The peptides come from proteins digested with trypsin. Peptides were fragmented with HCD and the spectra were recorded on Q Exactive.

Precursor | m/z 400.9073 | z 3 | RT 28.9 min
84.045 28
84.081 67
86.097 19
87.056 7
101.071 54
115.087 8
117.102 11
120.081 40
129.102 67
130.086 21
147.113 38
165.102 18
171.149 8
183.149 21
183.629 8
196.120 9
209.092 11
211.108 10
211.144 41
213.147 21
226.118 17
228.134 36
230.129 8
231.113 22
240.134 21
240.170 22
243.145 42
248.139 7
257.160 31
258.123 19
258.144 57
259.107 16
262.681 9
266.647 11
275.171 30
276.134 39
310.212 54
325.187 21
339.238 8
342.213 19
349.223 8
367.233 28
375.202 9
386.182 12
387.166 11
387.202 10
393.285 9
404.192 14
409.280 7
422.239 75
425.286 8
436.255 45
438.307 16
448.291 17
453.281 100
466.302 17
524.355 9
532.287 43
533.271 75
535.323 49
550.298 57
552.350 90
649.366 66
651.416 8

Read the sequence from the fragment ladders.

For the precursor at m/z 400.9073 in charge state 3+, the neutral mass is 1199.700 Da.

Take water plus a proton (19.018) as the start and read the y series from the C-terminus:
y1 147.113: +128.095 = K
y2 275.171: +128.058 = Q
y3 422.239: +147.068 = F
y4 550.298: +128.059 = Q
y5 649.366: +99.068 = V
Intact peptide (MH+) less the final y ion: 551.34 = a stretch that the mass alone does not identify

Starting from a proton (1.007), the b series reads from the N-terminus:
b2 243.145: +242.138 = a gap that may be E + L/I, or K + N (this step gives no order)
b4 453.281: +210.136 = a gap that may be L/I + P (this step gives no order)
b5 552.350: +99.069 = V
b6 651.416: +99.066 = V

These steps get as far as [242.138 Da][210.136 Da]VVQFQK, leaving the gaps open.

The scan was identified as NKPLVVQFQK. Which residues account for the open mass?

NK accounts for the 242.138 gap (calc. 242.138).
PL accounts for the 210.136 gap (calc. 210.137).
Total: 1199.703 Da calculated, 1199.700 Da from the precursor.

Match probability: 0.99
Assigned peaks: 453.281 = b4 | 552.350 = b5 | 422.239 = y3 | 533.271 = y4-NH3 | 129.102 = y1-H2O | 84.081 = Imm-K-NH3 | 649.366 = y5 | 550.298 = y4 | 258.144 = y2-NH3 | 310.212 = int PLV | 101.071 = Imm-Q | 535.323 = b5-NH3 | 436.255 = b4-NH3 | 532.287 = y4-H2O | 243.145 = b2 | 211.144 = int PL | 120.081 = Imm-F | 276.134 = int QF | 147.113 = y1 | 228.134 = int VQ | 257.160 = y2-H2O | 275.171 = y2 | 84.045 = Imm-Q-NH3 | 183.149 = int PL-CO | 325.187 = y5^2 | 130.086 = y1-NH3 | 86.097 = Imm-L/I | 226.118 = b2-NH3 | 438.307 = int KPLV | 404.192 = int QFQ | 524.355 = a5 | 375.202 = int VQF | 425.286 = a4 | 339.238 = int KPL | 651.416 = b6 | 409.280 = int PLVV | 87.056 = a1 | 248.139 = int QF-CO